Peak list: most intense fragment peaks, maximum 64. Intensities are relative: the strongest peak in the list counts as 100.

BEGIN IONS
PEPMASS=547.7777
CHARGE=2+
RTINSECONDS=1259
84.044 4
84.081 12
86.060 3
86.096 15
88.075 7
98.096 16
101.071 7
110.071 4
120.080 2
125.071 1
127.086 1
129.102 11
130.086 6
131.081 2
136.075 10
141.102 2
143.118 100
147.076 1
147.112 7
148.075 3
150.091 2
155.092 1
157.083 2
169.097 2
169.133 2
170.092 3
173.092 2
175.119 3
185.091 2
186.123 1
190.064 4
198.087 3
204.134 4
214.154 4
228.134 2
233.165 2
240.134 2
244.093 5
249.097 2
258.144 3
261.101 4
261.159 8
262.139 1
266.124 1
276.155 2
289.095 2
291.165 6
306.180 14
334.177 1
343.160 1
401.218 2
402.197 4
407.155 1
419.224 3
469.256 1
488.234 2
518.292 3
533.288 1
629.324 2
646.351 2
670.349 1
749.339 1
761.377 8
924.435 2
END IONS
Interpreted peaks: 147.112 (y1) | 204.134 (y2) | 291.165 (y3) | 419.224 (y4) | 518.292 (y5) | 646.351 (y6) | 761.377 (y7) | 924.435 (y8) | 334.177 (b2) | 129.102 (y1-H2O) | 130.086 (y1-NH3) | 186.123 (y2-H2O) | 402.197 (y4-NH3) | 629.324 (y6-NH3) | 143.118 (a1) | 306.180 (a2) | 228.134 (int. QV) | 244.093 (int. DQ) | 343.160 (int. DQV) | 407.155 (int. YDQ) | 84.044 (immonium Q-NH3) | 84.081 (immonium K-NH3) | 86.096 (immonium L/I) | 101.071 (immonium Q) | 136.075 (immonium Y)
Likeliest peptide: [+57.0215]-IYDQVQSGK (confidence 90%)
Modifications: carbamidomethylation on the N-terminus
Formula: C47H75N13O17
Precursor error: +0.4 ppm
Share of listed intensity explained: 68%
Bonds covered: 8 of 8
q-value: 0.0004
Neutral mass: 1093.541 Da

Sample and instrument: Protease for the digest: trypsin. Fragmentation mode: HCD.